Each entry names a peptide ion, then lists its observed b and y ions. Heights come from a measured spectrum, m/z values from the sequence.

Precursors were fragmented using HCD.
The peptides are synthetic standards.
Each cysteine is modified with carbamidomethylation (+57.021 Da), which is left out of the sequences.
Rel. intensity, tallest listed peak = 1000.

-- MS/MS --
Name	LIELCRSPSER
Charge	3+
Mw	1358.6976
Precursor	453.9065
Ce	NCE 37
peak_mz, RA, Annotation
175.119, 390, y1
227.175, 70, b2
304.162, 20, y2
356.218, 20, b3
366.193, 30, y6^2+
391.194, 30, y3
446.209, 80, y7^2+
488.246, 220, y4
502.751, 340, y8^2+
567.272, 1000, y9^2+
575.278, 250, y5
623.814, 400, y10^2+
731.379, 10, y6

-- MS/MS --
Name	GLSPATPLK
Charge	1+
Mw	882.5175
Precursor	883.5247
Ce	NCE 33
peak_mz, RA, Annotation
147.113, 170, y1
171.113, 20, b2
258.145, 60, b3
260.197, 110, y2
355.198, 20, b4
357.250, 1000, y3
426.235, 50, b5
458.297, 200, y4
527.282, 130, b6
529.334, 20, y5
624.335, 130, b7
626.387, 410, y6
713.419, 130, y7
737.419, 110, b8

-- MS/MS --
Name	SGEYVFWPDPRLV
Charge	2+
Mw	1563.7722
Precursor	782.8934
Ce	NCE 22
peak_mz, RA, Annotation
145.061, 20, b2
274.103, 100, b3
437.167, 210, b4
484.324, 660, y4
536.235, 380, b5
599.351, 40, y5
646.345, 30, y10^2+
683.304, 350, b6
696.404, 1000, y6
724.354, 30, b12^2+
869.383, 490, b7
882.483, 520, y7
966.436, 20, b8
1029.552, 630, y8
1081.463, 80, b9
1128.620, 120, y9
1291.683, 30, y10

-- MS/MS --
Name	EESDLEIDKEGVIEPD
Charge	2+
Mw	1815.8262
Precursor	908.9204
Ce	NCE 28
peak_mz, RA, Annotation
134.045, 70, y1
231.098, 1000, y2
259.092, 30, b2
360.140, 60, y3
461.151, 30, b4
574.235, 40, b5
623.278, 20, b11^2+
672.812, 20, b12^2+
703.278, 70, b6
729.354, 20, b13^2+
793.875, 20, b14^2+
816.362, 40, b7
886.452, 20, y8
931.389, 20, b8
1001.479, 60, y9
1114.563, 50, y10
1188.527, 30, b10
1243.605, 40, y11
1245.548, 20, b11
1344.617, 80, b12
1457.701, 50, b13
1558.748, 20, y14
1586.743, 160, b14

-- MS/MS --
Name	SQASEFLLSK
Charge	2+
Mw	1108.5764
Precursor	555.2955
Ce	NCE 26
peak_mz, RA, Annotation
147.113, 20, y1
216.098, 620, b2
234.145, 80, y2
287.135, 140, b3
347.229, 80, y3
374.167, 10, b4
460.313, 40, y4
511.779, 20, y9^2+
607.381, 80, y5
736.424, 70, y6
823.456, 340, y7
894.493, 1000, y8

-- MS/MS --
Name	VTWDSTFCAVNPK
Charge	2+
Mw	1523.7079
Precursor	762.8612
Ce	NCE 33
peak_mz, RA, Annotation
147.113, 170, y1
201.123, 510, b2
244.166, 900, y2
358.208, 1000, y3
387.203, 10, b3
418.210, 20, y7^2+
457.277, 230, y4
502.230, 110, b4
528.314, 310, y5
589.262, 20, b5
662.803, 30, y11^2+
688.345, 610, y6
690.309, 10, b6
835.413, 600, y7
936.461, 440, y8
1023.493, 830, y9
1068.446, 10, b9
1138.520, 910, y10
1324.599, 350, y11
1425.647, 40, y12

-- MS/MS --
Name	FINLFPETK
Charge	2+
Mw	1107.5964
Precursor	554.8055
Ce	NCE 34
peak_mz, RA, Annotation
147.113, 20, y1
248.160, 270, y2
261.160, 200, b2
375.203, 280, b3
377.203, 40, y3
474.256, 1000, y4
488.287, 20, b4
621.324, 300, y5
734.408, 100, y6
848.451, 430, y7
961.535, 40, y8

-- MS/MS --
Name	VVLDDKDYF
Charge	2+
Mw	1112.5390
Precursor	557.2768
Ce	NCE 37
peak_mz, RA, Annotation
166.086, 310, y1
199.144, 1000, b2
312.228, 10, b3
329.150, 70, y2
542.282, 20, b5
572.271, 230, y4
687.298, 260, y5
785.404, 60, b7
802.325, 230, y6
915.409, 220, y7
948.467, 10, b8
1014.478, 30, y8

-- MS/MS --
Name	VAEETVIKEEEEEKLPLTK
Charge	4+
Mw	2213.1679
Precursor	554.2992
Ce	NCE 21
peak_mz, RA, Annotation
171.113, 200, b2
414.763, 20, y7^2+
543.806, 10, y9^2+
596.000, 30, y15^3+
639.014, 70, y16^3+
682.028, 1000, y17^3+
705.707, 870, y18^3+
736.896, 10, y12^2+
793.438, 10, y13^2+

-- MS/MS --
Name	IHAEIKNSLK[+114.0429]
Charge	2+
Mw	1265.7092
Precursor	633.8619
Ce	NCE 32
peak_mz, RA, Annotation
251.150, 1000, b2
261.156, 560, y1
322.187, 240, b3
374.240, 140, y2
451.230, 240, b4
461.272, 100, y3
564.314, 120, b5
575.315, 120, y4
577.320, 860, y9^2+
692.409, 30, b6
703.410, 230, y5
806.452, 30, b7
816.494, 160, y6
893.484, 140, b8
945.536, 240, y7
1006.568, 120, b9
1016.573, 890, y8
1153.632, 20, y9

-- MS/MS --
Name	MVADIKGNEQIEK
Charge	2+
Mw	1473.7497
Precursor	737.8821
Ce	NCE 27
peak_mz, RA, Annotation
147.113, 250, y1
231.116, 500, b2
276.155, 500, y2
417.180, 1000, b4
529.796, 250, y9^2+
622.828, 1000, y11^2+
672.362, 500, y12^2+
817.405, 1000, y7
945.500, 1000, y8
1058.584, 250, y9
1173.611, 250, y10
1244.648, 750, y11

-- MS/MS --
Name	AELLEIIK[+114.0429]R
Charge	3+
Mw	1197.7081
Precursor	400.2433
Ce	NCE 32
peak_mz, RA, Annotation
175.119, 390, y1
201.087, 800, b2
265.674, 50, y3^2+
314.171, 370, b3
322.216, 40, y4^2+
417.257, 820, y2
427.255, 90, b4
443.279, 30, y6^2+
530.341, 1000, y3
556.298, 70, b5
643.425, 790, y4
772.468, 960, y5
885.552, 230, y6

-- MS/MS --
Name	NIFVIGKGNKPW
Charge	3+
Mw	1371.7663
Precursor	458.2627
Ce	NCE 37
peak_mz, RA, Annotation
205.097, 170, y1
228.134, 130, b2
302.150, 1000, y2
365.206, 110, y6^2+
375.203, 40, b3
393.716, 350, y7^2+
430.245, 130, y3
450.259, 350, y8^2+
472.272, 70, b9^2+
499.793, 130, y9^2+
544.288, 40, y4
573.327, 40, y10^2+
601.309, 360, y5
729.404, 100, y6
786.426, 500, y7
899.510, 200, y8
998.578, 20, y9

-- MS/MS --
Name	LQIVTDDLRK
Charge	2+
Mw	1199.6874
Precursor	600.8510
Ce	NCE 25
peak_mz, RA, Annotation
147.113, 30, y1
242.150, 1000, b2
303.214, 20, y2
355.234, 390, b3
416.298, 110, y3
423.738, 20, y7^2+
454.302, 110, b4
480.280, 310, y8^2+
527.798, 20, b9^2+
531.325, 90, y4
544.309, 170, y9^2+
555.350, 20, b5
646.352, 100, y5
670.377, 20, b6
747.400, 480, y6
785.404, 40, b7
846.468, 630, y7
959.552, 900, y8
1054.589, 20, b9